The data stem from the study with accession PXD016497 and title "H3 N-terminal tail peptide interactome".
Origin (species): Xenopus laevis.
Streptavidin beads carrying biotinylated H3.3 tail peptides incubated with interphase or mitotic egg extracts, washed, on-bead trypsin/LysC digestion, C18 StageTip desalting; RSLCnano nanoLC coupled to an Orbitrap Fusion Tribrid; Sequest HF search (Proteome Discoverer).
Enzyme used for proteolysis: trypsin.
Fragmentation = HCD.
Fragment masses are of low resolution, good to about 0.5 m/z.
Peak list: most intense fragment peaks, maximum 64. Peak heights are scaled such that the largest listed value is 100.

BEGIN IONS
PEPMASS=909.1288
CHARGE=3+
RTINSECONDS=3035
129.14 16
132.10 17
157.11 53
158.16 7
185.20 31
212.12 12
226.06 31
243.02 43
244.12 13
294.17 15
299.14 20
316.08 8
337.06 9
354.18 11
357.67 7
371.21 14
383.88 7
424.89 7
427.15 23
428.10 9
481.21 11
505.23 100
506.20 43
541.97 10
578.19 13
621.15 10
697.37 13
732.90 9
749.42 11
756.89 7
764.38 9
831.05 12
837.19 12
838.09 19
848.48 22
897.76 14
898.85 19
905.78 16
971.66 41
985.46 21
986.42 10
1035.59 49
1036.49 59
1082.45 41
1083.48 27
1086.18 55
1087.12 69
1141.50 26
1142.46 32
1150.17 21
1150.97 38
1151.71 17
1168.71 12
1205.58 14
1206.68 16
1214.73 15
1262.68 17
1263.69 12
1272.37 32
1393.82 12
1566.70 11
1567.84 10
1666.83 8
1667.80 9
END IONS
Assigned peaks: 294.17 y2 | 505.23 y4 | 985.46 y9 | 1082.45 y10 | 541.97 y10^2+ | 1566.70 y14 | 848.48 y15^2+ | 897.76 y16^2+ | 971.66 y17^2+ | 1035.59 y19^2+ | 1086.18 y20^2+ | 1150.17 y21^2+ | 185.20 b2 | 299.14 b3 | 427.15 b4 | 357.67 b7^2+ | 129.14 y1-18 | 1142.46 b11-17 | 749.42 b14-18^2+ | 157.11 a2 | 1205.58 y22-17^2+ or y22-18^2+ | 428.10 b4 isotope | 506.20 y4 isotope | 986.42 y9 isotope | 1083.48 y10 isotope | 1567.84 y14 isotope
Interpretation: AINQQTGAFVEISRQPPPNGDPNFK 99%
Modifications: none; Molecular formula: C120H185N35O38; Precursor mass error: +1.0 ppm; Explained intensity: 51%; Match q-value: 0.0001; Measured neutral mass: 2724.365 Da; Stretches of unproven order: A1-I2, I12-Q15, P17-D21, P22-N23, F24-K25